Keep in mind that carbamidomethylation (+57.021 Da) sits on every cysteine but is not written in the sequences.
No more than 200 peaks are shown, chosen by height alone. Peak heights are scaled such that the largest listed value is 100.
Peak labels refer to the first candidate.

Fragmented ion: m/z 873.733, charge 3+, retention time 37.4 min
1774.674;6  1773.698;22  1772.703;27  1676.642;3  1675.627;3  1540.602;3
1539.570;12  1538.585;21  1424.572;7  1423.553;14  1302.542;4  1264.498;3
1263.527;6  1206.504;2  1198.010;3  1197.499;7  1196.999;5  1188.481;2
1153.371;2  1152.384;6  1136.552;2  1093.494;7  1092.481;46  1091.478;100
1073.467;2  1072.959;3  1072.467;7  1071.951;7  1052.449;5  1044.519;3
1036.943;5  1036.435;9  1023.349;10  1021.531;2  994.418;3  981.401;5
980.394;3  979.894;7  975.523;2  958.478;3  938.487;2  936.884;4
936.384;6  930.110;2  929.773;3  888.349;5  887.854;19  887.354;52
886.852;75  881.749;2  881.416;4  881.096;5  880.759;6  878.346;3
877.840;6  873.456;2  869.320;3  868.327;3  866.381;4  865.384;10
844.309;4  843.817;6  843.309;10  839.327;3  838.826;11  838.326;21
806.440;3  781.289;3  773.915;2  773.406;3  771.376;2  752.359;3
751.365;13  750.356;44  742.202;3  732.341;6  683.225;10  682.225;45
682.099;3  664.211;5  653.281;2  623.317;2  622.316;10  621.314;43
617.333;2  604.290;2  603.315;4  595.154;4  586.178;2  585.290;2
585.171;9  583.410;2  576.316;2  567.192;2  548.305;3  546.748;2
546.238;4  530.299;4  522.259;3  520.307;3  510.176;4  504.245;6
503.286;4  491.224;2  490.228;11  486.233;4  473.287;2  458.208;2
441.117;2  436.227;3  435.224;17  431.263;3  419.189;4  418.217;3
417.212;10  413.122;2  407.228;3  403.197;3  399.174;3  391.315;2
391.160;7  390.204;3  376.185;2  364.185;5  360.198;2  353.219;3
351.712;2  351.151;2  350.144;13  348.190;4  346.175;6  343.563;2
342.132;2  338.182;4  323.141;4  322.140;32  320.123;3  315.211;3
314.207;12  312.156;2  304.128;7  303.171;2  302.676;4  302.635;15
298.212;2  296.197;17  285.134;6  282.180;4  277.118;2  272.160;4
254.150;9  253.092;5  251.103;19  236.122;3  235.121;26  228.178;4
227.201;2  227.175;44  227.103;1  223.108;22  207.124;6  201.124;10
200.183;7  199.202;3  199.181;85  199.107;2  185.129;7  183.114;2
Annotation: 338.182: y2, 621.314: y4, 750.356: y5, 865.384: y6, 994.418: y7, 1091.478: y8, 546.238: y8++, 1206.504: y9, 1263.527: y10, 1423.553: y11, 1538.585: y12, 1675.627: y13, 838.326: y13++, 1772.703: y14, 886.852: y14++, 936.384: y15++, 979.894: y16++, 1036.435: y17++, 1071.951: y18++, 1196.999: y20++, 227.175: b2, 314.207: b3, 548.305: b5, 604.290: y4-NH3, 732.341: y5-H2O, 1188.481: y9-H2O, 877.840: y14-H2O++, 296.197: b3-H2O, 530.299: b5-H2O, 199.181: a2, 183.114: LS-H2O internal, 185.129: AL internal, 199.107: PE-CO internal, 201.124: LS internal, 207.124: PH-CO internal, 223.108: SY-CO internal, 227.103: PE internal, 235.121: PH internal, 251.103: SY internal, 253.092: HD internal, 254.150: ALS-H2O internal, 272.160: ALS internal, 304.128: SYA-H2O internal, 322.140: SYA internal, 342.132: DPE internal, 346.175: LSY-H2O internal, 348.190: YAL internal, 350.144: PHD internal, 364.185: LSY internal, 413.122: HDC internal, 435.224: LSYA internal, 510.176: PHDC internal, 682.225: PHDCGD internal, 200.183: a2 isotope, 228.178: b2 isotope, 236.122: PH internal isotope, 315.211: b3 isotope, 323.141: SYA internal isotope, 351.151: PHD internal isotope, 436.227: LSYA internal isotope, 622.316: y4 isotope, 623.317: y4 2nd isotope, 683.225: PHDCGD internal isotope, 751.365: y5 isotope, 838.826: y13++ isotope, 839.327: y13++ 2nd isotope, 866.381: y6 isotope, 878.346: y14-H2O++ isotope, 887.354: y14++ isotope, 887.854: y14++ 2nd isotope, 888.349: y14++ 3rd isotope, 936.884: y15++ isotope, 980.394: y16++ isotope, 1036.943: y17++ isotope, 1092.481: y8 isotope, 1093.494: y8 2nd isotope, 1197.499: y20++ isotope, 1198.010: y20++ 2nd isotope, 1676.642: y13 isotope, 1773.698: y14 isotope
Sequence: ILSYALSVPHDCGDPEDEPWYR (99%)
Molecular formula: C117H167N29O38S | Calculated monoisotopic mass: 2618.1748 Da | Intensity explained: 77% | Source protein: Non lysosomal glucosylceramidase (EmuJ_000876700, A0A068YFZ6) | Position in protein: 652-673 | Organism: Echinococcus multilocularis | Stretches of unproven order: P19-W20, Y21-R22

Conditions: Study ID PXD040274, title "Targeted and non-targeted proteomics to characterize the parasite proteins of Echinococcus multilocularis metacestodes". Organism(s): Echinococcus multilocularis. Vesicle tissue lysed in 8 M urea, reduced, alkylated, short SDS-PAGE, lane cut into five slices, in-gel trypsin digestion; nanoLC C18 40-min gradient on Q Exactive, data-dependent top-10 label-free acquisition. Experimental condition: material: metacestode vesicle tissue; method: nanoLC C18, Q Exactive, data-dependent label-free. Peptides were generated by digestion with trypsin. MS/MS fragmentation: HCD.